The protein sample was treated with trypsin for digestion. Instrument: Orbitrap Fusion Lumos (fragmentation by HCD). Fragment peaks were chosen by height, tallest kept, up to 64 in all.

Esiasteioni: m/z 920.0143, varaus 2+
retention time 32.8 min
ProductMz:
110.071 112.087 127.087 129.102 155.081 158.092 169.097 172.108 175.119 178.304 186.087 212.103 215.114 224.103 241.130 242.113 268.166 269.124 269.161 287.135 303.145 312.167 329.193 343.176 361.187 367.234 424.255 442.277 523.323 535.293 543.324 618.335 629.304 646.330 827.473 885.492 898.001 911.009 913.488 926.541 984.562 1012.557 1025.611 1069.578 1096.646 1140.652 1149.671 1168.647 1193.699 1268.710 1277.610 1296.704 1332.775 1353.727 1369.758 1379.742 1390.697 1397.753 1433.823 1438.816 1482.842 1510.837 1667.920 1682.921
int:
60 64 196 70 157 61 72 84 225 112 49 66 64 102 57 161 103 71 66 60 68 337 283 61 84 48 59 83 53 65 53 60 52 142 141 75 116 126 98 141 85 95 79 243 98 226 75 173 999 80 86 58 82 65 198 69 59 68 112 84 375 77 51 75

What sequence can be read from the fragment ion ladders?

At charge 2+, a precursor m/z of 920.0143 gives a neutral mass of 1838.014 Da.

For the y series, read from the C-terminus and start from water plus a proton (19.018):
y1 175.119: +156.101 = R
y3 329.193: +154.074 = a gap, perhaps G + P
y4 442.277: +113.084 = L/I
y5 543.324: +101.047 = T
y? 827.473: +284.149 = a gap, perhaps Q + R
y? 926.541: +99.068 = V
y? 1025.611: +99.070 = V
y? 1096.646: +71.035 = A
y? 1193.699: +97.053 = P
Step from the final y ion to the whole peptide (MH+): 645.32 = a stretch of undetermined residues

b ladder, starting at 1.007 for a proton, read from the N-terminus:
b2 155.081: +154.074 = a gap, perhaps G + P
b3 242.113: +87.032 = S
b? 646.330: +404.217 = a stretch of undetermined residues
b? 913.488: +267.158 = a stretch of undetermined residues
b? 1012.557: +99.069 = V
b? 1069.578: +57.021 = G
b? 1168.647: +99.069 = V
b? 1296.704: +128.057 = Q
b? 1397.753: +101.049 = T
b? 1510.837: +113.084 = L/I
Subtracting water and the last b ion from MH+: 310.17 = a stretch of undetermined residues

That gives (154.074 Da)S(404.217 Da)PAVVGVQTL(154.074 Da)R; these steps do not settle the rest. Each L may be isoleucine.

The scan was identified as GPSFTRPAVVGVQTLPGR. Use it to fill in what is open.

154.074 = GP (calculated 154.074)
404.217 = FTR (calculated 404.217)
154.074 = PG (calculated 154.074)
Its calculated mass is 1838.016 Da, and the precursor gives 1838.014.

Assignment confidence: very strong, 99%
Peak assignments:
112.09	Imm-R-NH3
127.09	a2
155.08	b2
158.09	y1-NH3
169.10	int PA
175.12	y1
215.11	y2-NH3
224.10	b3-H2O
242.11	b3
268.17	int PAV
312.17	y3-NH3
329.19	y3
367.23	int PAVV
424.26	int PAVVG
442.28	y4
523.32	int PAVVGV
535.29	b11(2+)
543.32	y5
618.34	a6
629.30	b6-NH3
646.33	b6
827.47	y8
885.49	a9
911.01	parent-H2O(2+)
913.49	b9
926.54	y9
984.56	a10
1012.56	b10
1025.61	y10
1069.58	b11
1096.65	y11
1140.65	a12
1168.65	b12
1193.70	y12
1268.71	a13
1296.70	b13
1332.78	y13-NH3
1369.76	a14
1379.74	b14-H2O
1397.75	b14
1433.82	y14-NH3
1482.84	a15
1510.84	b15
1667.92	y16-NH3